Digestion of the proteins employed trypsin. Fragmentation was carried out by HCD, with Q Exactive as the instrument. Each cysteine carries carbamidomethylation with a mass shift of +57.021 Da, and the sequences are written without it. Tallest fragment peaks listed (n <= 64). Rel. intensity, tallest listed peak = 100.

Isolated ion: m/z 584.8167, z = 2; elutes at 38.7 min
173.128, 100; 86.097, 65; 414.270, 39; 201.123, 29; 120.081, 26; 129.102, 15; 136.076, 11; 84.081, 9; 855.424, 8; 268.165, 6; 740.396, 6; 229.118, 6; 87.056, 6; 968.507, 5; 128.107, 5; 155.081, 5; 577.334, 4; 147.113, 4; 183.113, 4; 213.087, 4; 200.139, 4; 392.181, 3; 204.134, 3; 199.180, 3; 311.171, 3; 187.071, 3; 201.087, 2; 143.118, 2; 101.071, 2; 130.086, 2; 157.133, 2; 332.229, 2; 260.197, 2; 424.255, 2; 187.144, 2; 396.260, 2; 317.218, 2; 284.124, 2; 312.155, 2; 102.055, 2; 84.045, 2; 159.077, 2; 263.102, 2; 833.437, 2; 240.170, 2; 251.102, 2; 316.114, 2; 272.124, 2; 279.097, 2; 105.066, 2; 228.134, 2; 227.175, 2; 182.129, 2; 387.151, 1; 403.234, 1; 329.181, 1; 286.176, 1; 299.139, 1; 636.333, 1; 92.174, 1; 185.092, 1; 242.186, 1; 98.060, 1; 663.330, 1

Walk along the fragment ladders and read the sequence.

For the precursor at m/z 584.8167 in charge state 2+, the neutral mass is 1167.619 Da.

Take water plus a proton (19.018) as the start and read the y series from the C-terminus:
y1 147.113: +128.095 = K
y2 260.197: +113.084 = L/I
y3 317.218: +57.021 = G
y4 414.270: +97.052 = P
y5 577.334: +163.064 = Y
y6 740.396: +163.062 = Y
y7 855.424: +115.028 = D
y8 968.507: +113.083 = L/I
Whole peptide (MH+) minus the last y ion: 200.12 = possibly L/I + S, or T + V (order not shown)

That gives [200.12]LDYYPGLK; these steps do not settle the rest. Read L as L or I.

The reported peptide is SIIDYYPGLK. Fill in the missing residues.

SI weighs 200.116, for the gap of 200.12.
Whole peptide: calculated 1167.618 Da, measured 1167.619.

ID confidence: 99%
Peak identities:
- a2, 173.13
- imm(L/I), 86.10
- y4, 414.27
- b2, 201.12
- y1-H2O, 129.10
- imm(Y), 136.08
- imm(K-NH3), 84.08
- y7, 855.42
- internal PGL, 268.17
- y6, 740.40
- internal ID, 229.12
- y8, 968.51
- internal PG, 155.08
- y5, 577.33
- y1, 147.11
- b2-H2O, 183.11
- internal IDY, 392.18
- internal II-CO, 199.18
- y1-NH3, 130.09
- y2, 260.20
- y4-H2O, 396.26
- y3, 317.22
- internal DY-CO, 251.10
- internal DY, 279.10
- internal II, 227.18
- y2-H2O, 242.19